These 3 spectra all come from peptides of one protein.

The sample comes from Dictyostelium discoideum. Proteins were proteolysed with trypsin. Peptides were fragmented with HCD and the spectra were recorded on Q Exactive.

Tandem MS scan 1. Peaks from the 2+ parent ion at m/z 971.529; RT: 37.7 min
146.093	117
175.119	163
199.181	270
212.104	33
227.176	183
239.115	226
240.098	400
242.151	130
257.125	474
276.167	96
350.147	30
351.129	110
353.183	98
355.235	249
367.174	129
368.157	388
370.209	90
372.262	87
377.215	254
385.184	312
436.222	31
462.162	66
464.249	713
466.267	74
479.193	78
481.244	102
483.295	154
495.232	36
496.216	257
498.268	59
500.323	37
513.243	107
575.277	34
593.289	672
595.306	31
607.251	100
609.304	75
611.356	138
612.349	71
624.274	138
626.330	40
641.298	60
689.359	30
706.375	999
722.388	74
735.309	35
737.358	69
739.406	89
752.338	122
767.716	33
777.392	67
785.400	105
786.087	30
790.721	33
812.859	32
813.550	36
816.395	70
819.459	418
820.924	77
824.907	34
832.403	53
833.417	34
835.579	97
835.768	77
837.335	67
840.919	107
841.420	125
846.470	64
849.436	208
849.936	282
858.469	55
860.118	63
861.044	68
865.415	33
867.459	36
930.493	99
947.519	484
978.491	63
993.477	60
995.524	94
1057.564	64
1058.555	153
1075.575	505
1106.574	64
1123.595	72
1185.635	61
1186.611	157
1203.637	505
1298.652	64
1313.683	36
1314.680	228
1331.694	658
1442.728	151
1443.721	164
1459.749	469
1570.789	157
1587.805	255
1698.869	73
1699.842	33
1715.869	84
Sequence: LLQQQQQQQILESTTR
Probability correct: 99%
Next best: none in contention
Fragment annotation:
| m/z | ion |
|---|---|
| 175.119 | y1 +R |
| 276.167 | y2 +T |
| 377.215 | y3 +T |
| 464.249 | y4 +S |
| 593.289 | y5 +E |
| 706.375 | y6 +L |
| 819.459 | y7 +I |
| 947.519 | y8 +Q |
| 1075.575 | y9 +Q |
| 1203.637 | y10 +Q |
| 1331.694 | y11 +Q |
| 1459.749 | y12 +Q |
| 1587.805 | y13 +Q |
| 1715.869 | y14 +Q |
| 227.176 | b2 +LL |
| 355.235 | b3 +Q |
| 483.295 | b4 +Q |
| 611.356 | b5 +Q |
| 739.406 | b6 +Q |
| 995.524 | b8 +QQ |
| 1123.595 | b9 +Q |
| 575.277 | y5-H2O |
| 930.493 | y8-NH3 |
| 1057.564 | y9-H2O |
| 1058.555 | y9-NH3 |
| 1185.635 | y10-H2O |
| 1186.611 | y10-NH3 |
| 1313.683 | y11-H2O |
| 1314.680 | y11-NH3 |
| 1442.728 | y12-NH3 |
| 1570.789 | y13-NH3 |
| 785.400 | y13-H2O++ |
| 849.436 | y14-H2O++ |
| 849.936 | y14-NH3++ |
| 466.267 | b4-NH3 |
| 722.388 | b6-NH3 |
| 978.491 | b8-NH3 |
| 1106.574 | b9-NH3 |
| 199.181 | a2 |
| 242.151 | internal-LQ |
| 257.125 | internal-QQ |
| 370.209 | internal-LQQ |
| 385.184 | internal-QQQ |
| 498.268 | internal-LQQQ |
| 513.243 | internal-QQQQ |
| 1443.721 | y12-NH3 iso1 |

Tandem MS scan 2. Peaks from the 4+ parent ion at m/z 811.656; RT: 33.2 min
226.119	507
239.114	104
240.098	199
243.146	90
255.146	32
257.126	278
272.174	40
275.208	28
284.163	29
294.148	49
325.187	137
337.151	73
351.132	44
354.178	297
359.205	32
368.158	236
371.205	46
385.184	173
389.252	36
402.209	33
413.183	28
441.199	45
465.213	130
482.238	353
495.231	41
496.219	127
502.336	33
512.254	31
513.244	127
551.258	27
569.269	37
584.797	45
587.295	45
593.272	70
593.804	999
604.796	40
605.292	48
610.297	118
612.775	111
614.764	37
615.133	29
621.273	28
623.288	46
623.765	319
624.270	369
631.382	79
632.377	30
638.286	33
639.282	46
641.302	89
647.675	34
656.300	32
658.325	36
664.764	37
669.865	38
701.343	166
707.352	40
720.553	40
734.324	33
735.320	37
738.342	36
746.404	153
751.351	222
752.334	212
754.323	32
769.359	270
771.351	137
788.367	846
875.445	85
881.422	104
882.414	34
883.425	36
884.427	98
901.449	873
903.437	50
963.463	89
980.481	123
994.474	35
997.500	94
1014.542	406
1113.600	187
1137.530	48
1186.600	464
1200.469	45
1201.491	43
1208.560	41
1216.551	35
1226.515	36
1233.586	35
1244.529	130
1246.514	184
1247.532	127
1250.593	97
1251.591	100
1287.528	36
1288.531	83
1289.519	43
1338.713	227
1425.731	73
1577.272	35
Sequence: QQQQQQPQQQPQQQSSPQVIISNNNSPR
Probability correct: 99%
Next best: none in contention
Fragment annotation:
| m/z | ion |
|---|---|
| 272.174 | y2 +PR |
| 359.205 | y3 +S |
| 587.295 | y5 +NN |
| 294.148 | y5++ |
| 701.343 | y6 +N |
| 788.367 | y7 +S |
| 901.449 | y8 +I |
| 1014.542 | y9 +I |
| 1113.600 | y10 +V |
| 1338.713 | y12 +PQ |
| 669.865 | y12++ |
| 1425.731 | y13 +S |
| 997.500 | y18++ |
| 257.126 | b2 +QQ |
| 385.184 | b3 +Q |
| 513.244 | b4 +Q |
| 641.302 | b5 +Q |
| 769.359 | b6 +Q |
| 994.474 | b8 +PQ |
| 1250.593 | b10 +QQ |
| 255.146 | y2-NH3 |
| 569.269 | y5-H2O |
| 771.351 | y7-NH3 |
| 883.425 | y8-H2O |
| 884.427 | y8-NH3 |
| 239.114 | b2-H2O |
| 240.098 | b2-NH3 |
| 368.158 | b3-NH3 |
| 495.231 | b4-H2O |
| 496.219 | b4-NH3 |
| 623.288 | b5-H2O |
| 624.270 | b5-NH3 |
| 751.351 | b6-H2O |
| 752.334 | b6-NH3 |
| 226.119 | internal-QP |
| 325.187 | internal-PQV |
| 354.178 | internal-QQP |
| 413.183 | internal-NNSP |
| 482.238 | internal-QQQP |
| 656.300 | internal-PQQQSS |
| 707.352 | internal-PQQQPQ |
| 1251.591 | b10 iso1 |

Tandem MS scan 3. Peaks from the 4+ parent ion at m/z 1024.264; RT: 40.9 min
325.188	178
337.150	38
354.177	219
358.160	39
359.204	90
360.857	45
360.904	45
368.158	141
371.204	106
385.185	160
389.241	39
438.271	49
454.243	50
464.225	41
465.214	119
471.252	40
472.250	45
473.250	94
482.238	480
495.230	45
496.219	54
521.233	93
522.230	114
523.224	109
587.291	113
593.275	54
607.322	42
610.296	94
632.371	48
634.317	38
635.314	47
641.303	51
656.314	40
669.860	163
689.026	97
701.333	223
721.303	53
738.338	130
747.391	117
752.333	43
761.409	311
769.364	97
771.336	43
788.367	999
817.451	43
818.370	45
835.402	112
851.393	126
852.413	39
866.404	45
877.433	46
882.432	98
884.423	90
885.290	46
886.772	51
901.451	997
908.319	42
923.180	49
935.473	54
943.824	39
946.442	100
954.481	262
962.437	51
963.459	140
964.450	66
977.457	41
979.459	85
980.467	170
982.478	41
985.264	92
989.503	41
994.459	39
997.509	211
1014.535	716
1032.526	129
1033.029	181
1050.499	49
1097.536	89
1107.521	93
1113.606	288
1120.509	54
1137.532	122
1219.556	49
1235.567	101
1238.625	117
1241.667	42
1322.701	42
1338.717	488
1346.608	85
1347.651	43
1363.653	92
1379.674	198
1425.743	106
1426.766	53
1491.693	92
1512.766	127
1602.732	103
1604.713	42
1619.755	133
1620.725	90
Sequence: GSTNYSQLQQQQQQPQQQPQQQSSPQVIISNNNSPR
Probability correct: 90%
Next best: none in contention
Fragment annotation:
| m/z | ion |
|---|---|
| 359.204 | y3 +SPR |
| 473.250 | y4 +N |
| 587.291 | y5 +N |
| 701.333 | y6 +N |
| 788.367 | y7 +S |
| 901.451 | y8 +I |
| 1014.535 | y9 +I |
| 1113.606 | y10 +V |
| 1241.667 | y11 +Q |
| 1338.717 | y12 +P |
| 669.860 | y12++ |
| 1425.743 | y13 +S |
| 1512.766 | y14 +S |
| 997.509 | y18++ |
| 851.393 | b8 |
| 979.459 | b9 +Q |
| 1107.521 | b10 +Q |
| 1235.567 | b11 +Q |
| 1491.693 | b13 +QQ |
| 1619.755 | b14 +Q |
| 771.336 | y7-NH3 |
| 884.423 | y8-NH3 |
| 1346.608 | b12-NH3 |
| 1602.732 | b14-NH3 |
| 325.188 | internal-PQV |
| 354.177 | internal-QQP |
| 385.185 | internal-QQQ |
| 438.271 | internal-PQVI |
| 482.238 | internal-QQQP |

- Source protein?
  PH domain-containing protein DDB_G0275795 (DDB_G0275795, Q1ZXL0).

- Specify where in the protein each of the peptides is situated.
  LLQQQQQQQILESTTR (97-112), GSTNYSQLQQQQQQPQQQPQQQSSPQVIISNNNSPR (424-459), QQQQQQPQQQPQQQSSPQVIISNNNSPR (432-459).

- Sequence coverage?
  6% (52 of 808 residues).